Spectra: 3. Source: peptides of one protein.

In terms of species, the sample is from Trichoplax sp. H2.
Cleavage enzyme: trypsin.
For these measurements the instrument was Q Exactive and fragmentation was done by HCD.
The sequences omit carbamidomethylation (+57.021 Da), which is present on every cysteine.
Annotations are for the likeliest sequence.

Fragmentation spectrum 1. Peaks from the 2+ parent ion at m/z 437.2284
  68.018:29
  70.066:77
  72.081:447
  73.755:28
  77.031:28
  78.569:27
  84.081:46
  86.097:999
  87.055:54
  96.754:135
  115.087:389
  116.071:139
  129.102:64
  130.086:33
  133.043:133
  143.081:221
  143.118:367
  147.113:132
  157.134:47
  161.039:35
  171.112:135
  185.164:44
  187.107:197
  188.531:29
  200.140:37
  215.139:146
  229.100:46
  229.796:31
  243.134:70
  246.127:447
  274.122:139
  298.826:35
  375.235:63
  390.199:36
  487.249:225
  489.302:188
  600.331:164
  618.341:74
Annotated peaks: y1 = 147.113 | y3 = 390.199 | y4 = 487.249 | y5 = 600.331 | b2 = 274.122 | y1-H2O = 129.102 | y1-NH3 = 130.086 | a1 = 133.043 | a2 = 246.127 | Imm-P = 70.066 | Imm-K-NH3 = 84.081 | Imm-L/I = 86.097 | Imm-N = 87.055
Peptide: CIIPNEK (firm)

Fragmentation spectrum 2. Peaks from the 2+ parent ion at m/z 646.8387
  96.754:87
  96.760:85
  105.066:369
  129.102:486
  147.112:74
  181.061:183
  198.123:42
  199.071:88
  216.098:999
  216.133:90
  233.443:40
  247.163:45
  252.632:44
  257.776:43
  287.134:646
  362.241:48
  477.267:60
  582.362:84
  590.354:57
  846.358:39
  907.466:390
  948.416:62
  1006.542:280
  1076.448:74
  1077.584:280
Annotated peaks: y1 = 147.112 | y3 = 362.241 | y4 = 477.267 | y5 = 590.354 | y8 = 907.466 | y9 = 1006.542 | y10 = 1077.584 | b2 = 216.098 | b3 = 287.134 | y1-H2O = 129.102 | b2-NH3 = 199.071 | internal-SK-H2O = 198.123 | internal-SK = 216.133
Peptide: SQAVTESIDSKK (firm)

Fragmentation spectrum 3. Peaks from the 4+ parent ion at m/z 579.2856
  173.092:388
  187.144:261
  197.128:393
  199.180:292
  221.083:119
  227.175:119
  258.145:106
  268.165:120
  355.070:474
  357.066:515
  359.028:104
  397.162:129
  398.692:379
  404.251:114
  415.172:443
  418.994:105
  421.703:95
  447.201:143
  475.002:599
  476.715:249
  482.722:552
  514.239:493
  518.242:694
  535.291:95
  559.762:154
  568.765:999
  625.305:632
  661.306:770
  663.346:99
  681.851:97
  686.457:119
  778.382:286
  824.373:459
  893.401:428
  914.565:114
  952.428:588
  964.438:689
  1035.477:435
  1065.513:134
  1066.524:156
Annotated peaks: y3 = 404.251 | y4 = 535.291 | y5 = 663.346 | y6 = 778.382 | y7 = 893.401 | y7 2+ = 447.201 | y8 = 964.438 | y8 2+ = 482.722 | y9 = 1035.477 | y9 2+ = 518.242 | y10 2+ = 568.765 | y11 2+ = 625.305 | y12 2+ = 681.851 | b3 = 415.172 | b4 = 514.239 | b5 = 661.306 | b6 = 824.373 | b7 = 952.428 | b7 2+ = 476.715 | b8 = 1065.513 | y2-H2O = 258.145 | y10-H2O 2+ = 559.762 | b3-H2O = 397.162 | internal-TA = 173.092 | internal-IL-CO = 199.180 | internal-IL = 227.175 | b8 iso1 = 1066.524
Peptide: NYHVFYQILTAADDQMKEK (firm)

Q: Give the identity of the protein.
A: Myosin motor domain-containing protein (TRIADDRAFT_20764, B3RQ46, Trichoplax adhaerens).

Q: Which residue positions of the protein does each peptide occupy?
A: SQAVTESIDSKK (12-23), NYHVFYQILTAADDQMKEK (266-284), CIIPNEK (647-653).

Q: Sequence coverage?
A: Covered: 38 of 850 residues = 4%.